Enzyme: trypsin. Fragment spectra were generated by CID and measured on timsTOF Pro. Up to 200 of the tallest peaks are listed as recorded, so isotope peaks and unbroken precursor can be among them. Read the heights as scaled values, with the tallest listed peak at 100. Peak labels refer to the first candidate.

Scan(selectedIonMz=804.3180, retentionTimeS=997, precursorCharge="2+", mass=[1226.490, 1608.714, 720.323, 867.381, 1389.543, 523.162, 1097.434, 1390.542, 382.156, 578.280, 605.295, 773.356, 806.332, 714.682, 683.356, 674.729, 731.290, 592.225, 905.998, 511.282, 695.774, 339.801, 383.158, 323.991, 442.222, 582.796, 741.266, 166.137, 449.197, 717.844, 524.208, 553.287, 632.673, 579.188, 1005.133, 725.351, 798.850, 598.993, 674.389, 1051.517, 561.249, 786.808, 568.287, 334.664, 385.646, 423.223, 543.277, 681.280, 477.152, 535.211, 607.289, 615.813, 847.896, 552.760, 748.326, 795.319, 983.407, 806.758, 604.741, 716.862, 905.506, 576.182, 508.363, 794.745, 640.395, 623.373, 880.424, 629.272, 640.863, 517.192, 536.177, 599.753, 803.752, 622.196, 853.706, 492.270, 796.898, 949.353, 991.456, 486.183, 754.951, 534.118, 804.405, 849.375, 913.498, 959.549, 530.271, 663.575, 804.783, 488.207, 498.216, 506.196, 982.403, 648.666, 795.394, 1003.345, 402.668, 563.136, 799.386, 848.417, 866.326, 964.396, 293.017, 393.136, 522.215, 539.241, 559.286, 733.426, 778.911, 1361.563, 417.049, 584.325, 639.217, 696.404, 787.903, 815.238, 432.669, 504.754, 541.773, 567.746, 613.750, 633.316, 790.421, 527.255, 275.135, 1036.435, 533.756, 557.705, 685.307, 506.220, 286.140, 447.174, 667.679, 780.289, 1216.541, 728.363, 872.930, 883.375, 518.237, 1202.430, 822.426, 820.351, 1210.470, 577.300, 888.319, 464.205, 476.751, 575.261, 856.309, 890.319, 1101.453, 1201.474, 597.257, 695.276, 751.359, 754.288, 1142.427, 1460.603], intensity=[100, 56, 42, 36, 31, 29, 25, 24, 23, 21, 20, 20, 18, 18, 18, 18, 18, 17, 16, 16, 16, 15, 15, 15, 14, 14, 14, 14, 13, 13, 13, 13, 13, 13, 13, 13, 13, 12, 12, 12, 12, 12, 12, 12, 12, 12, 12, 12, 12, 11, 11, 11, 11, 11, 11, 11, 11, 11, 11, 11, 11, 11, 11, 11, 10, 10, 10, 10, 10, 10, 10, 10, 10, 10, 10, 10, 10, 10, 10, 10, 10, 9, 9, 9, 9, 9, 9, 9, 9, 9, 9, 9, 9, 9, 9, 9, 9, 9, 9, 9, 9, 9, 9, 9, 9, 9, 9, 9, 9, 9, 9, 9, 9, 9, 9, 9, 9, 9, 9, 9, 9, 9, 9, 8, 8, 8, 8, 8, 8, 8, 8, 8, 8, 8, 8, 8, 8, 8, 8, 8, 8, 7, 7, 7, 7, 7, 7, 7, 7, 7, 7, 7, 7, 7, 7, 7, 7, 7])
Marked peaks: 382.156: y3 | 741.266: y6 | 888.319: y7 | 1003.345: y8 | 449.197: b4 | 506.220: b5 | 605.295: b6 | 720.323: b7 | 867.381: b8 | 982.403: b9 | 1097.434: b10 | 1226.490: b11 | 1389.543: b12 | 1460.603: b13 | 488.207: b5-18 | 849.375: b8-18 | 964.396: b9-18 | 795.319: precursor-18^2 | 286.140: int(GLD) | 523.162: int(DDEY) | 983.407: b9 13C | 1390.542: b12 13C
Interpretation: YGLDGVDFDDEYAE 99%
Chemical formula: C71H94N14O29
Monoisotopic mass: 1606.6311 Da
Precursor mass error: -6.0 ppm
Share of listed intensity explained: 24%
Order taken from the database: Y1-D4